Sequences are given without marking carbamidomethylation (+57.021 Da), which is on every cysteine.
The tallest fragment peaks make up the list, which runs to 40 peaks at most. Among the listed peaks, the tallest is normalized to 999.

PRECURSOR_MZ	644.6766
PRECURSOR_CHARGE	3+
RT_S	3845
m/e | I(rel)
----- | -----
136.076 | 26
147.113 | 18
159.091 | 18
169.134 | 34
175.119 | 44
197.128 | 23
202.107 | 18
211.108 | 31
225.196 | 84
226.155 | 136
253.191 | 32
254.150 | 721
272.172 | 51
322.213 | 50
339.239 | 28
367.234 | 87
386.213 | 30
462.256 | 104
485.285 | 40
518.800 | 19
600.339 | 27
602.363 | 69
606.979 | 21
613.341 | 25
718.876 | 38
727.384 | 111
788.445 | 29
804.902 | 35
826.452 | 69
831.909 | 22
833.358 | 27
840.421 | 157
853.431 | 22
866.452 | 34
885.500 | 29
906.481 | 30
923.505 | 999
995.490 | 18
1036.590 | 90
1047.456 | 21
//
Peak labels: 175.12 = y1 | 718.88 = y11(2+) | 804.90 = y13(2+) | 840.42 = y14(2+) | 253.19 = b2 | 831.91 = y14-NH3(2+) | 225.20 = a2 | 136.08 = imm. Y
Top hit: [Delta:H(2)C(2)]-ILAGDKNYITEDELRR
Estimated probability: 40%
Other possibilities: anything else, probability 60%
Neutral mass: 1931.008 Da

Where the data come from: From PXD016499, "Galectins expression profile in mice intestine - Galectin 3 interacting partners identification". The analysed material came from Mus musculus. Experimental condition: strain: C57BL/6; material: jejunum enterocytes. The enzyme used for digestion was trypsin. The experiment used HCD for fragmentation.